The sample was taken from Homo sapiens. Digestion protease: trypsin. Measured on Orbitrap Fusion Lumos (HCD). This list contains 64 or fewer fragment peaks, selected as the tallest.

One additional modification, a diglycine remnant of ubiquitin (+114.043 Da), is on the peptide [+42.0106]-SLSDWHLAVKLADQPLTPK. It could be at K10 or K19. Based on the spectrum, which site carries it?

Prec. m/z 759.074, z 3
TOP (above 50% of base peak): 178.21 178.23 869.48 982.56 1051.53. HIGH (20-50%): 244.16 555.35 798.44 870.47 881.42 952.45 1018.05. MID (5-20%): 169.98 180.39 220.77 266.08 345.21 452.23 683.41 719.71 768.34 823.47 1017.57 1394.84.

The modification sits at K10, so the peptide is [+42.0106]-SLSDWHLAVK[+114.0429]LADQPLTPK. y(7) at 798.44, y(8) at 869.48 and y(9) at 982.56 can be matched with the modification on K10, but not with it on K19.

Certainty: 99%
Assignments: y(2) at 244.16 | y(3) at 345.21 | y(5) at 555.35 | y(6) at 683.41 | b(6) at 768.34 | y(7) at 798.44 | y(8) at 869.48 | b(7) at 881.42 | b(8) at 952.45 | y(9) at 982.56 | b(9) at 1051.53